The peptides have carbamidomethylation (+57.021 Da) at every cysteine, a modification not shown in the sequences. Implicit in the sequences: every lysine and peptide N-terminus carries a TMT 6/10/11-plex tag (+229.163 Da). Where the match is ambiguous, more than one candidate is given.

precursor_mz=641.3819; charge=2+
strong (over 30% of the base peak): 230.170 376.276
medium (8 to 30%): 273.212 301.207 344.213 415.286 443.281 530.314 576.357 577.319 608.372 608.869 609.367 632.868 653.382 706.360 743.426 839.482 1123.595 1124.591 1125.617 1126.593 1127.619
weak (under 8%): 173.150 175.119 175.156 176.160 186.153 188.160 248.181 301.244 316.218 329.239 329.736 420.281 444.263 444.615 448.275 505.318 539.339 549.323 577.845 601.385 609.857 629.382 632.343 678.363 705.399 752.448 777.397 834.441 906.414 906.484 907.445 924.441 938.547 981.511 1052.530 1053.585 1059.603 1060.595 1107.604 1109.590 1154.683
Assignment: NVSVNYK
Probability correct: 0.99
PTMs: only the fixed ones; Elemental formula: C52[13C]8H98N12[15N]2O16; Precursor error: -0.1 ppm; Neutral mass: 1280.749 Da; Order not shown by the fragments: none
Interpreted peaks: 230.17 -> whole tag | 316.22 -> a1 | 344.21 -> b1 | 376.28 -> y1 | 415.29 -> a2 | 443.28 -> b2 | 530.31 -> b3 | 539.34 -> y2 | 601.39 -> a4 | 629.38 -> b4 | 632.87 -> prec-NH3^2 | 653.38 -> y3 | 743.43 -> b5 | 752.45 -> y4 | 839.48 -> y5 | 906.48 -> b6 | 938.55 -> y6

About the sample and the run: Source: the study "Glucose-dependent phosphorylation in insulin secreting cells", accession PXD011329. Derived from Rattus norvegicus. Sample details: strain: INS-1E; material: cell lysate; medium: Krebs-Ringer bicarbonate HEPES buffer; multiplexed conditions: high glucose 16.7 mM and low glucose 2.5 mM at 5, 30 and 60 min. Digestion of the proteins employed trypsin. Analysis was carried out on LTQ Orbitrap Elite.